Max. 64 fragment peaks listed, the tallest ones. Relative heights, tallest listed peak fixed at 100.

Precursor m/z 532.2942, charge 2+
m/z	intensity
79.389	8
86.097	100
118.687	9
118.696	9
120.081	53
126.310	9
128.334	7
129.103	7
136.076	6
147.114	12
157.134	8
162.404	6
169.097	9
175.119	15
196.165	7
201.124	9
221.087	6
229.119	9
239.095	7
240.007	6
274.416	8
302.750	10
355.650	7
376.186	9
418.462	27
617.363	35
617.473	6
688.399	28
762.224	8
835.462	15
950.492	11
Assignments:
mz,ion
175.119,y1 +R
617.363,y5
688.399,y6 +A
835.462,y7 +F
950.492,y8 +D
229.119,b2 +ID
376.186,b3 +F
201.124,a2
86.097,imm L/I
120.081,imm F
Likeliest peptide: IDFASLLER
Confidence: 0.99
PTMs: none
Theoretical neutral mass: 1062.5710 Da
Explained intensity: 61%
Cleavages seen: 5 of 8
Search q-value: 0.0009
Neutral mass: 1062.574 Da
Order taken from the database: S5-E8

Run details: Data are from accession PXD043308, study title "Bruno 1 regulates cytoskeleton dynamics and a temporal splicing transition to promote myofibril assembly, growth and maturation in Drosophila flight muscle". The sample material stems from Drosophila melanogaster. The sample: material: flight muscle. The protease here was trypsin. Acquisition details: instrument Q Exactive HF, fragmentation HCD.